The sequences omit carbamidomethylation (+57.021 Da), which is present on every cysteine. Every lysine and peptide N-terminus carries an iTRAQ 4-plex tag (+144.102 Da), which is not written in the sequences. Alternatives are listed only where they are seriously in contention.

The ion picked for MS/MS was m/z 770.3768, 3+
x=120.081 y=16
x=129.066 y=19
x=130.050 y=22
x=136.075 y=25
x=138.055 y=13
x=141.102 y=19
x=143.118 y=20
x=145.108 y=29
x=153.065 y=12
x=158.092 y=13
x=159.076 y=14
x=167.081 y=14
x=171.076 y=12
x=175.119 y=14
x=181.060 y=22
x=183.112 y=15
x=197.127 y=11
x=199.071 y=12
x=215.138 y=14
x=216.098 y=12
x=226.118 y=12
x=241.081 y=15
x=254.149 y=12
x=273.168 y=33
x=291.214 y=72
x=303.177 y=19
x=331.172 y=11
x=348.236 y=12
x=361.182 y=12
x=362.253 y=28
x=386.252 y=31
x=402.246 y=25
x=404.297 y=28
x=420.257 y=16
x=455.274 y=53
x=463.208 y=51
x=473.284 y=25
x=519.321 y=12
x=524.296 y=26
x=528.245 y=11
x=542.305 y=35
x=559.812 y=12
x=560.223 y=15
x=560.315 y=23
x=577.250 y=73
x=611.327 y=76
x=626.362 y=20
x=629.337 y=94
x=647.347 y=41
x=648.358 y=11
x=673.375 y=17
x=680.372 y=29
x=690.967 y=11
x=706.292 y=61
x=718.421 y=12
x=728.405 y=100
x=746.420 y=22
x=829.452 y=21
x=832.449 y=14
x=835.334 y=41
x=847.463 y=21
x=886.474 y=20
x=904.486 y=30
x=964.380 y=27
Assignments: 175.119 y1; 303.177 y2; 463.208 y3; 577.250 y4; 706.292 y5; 835.334 y6; 964.380 y7; 273.168 b1; 386.252 b2; 473.284 b3; 560.315 b4; 647.347 b5; 746.420 b6; 847.463 b7; 904.486 b8; 158.092 y1-NH3; 560.223 y4-NH3; 455.274 b3-H2O; 542.305 b4-H2O; 629.337 b5-H2O; 728.405 b6-H2O; 829.452 b7-H2O; 886.474 b8-H2O; 718.421 a6; 159.076 internal-TG; 197.127 internal-LT-H2O; 215.138 internal-LT; 216.098 internal-TN; 145.108 cleaved tag
Interpretation: QLSSSVTGLTNIEEENCQR, near certain
Elemental formula: C90[13C]3H157N28[15N]O37S
Monoisotopic mass: 2308.1087 Da
Precursor mass error: -0.1 ppm
Cleavages seen: 15 of 18
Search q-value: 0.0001
Protein's organism: Homo sapiens
Precursor neutral mass: 2308.109 Da

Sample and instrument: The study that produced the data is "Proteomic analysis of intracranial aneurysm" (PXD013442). Sample source (organism): Homo sapiens. Recorded for this sample: material: brain vessel tissue; groups in itraq mix: control and three intracranial aneurysm subgroups (pooled). The proteins underwent trypsin digestion. Instrument used: LTQ Orbitrap. Fragmentation used: HCD.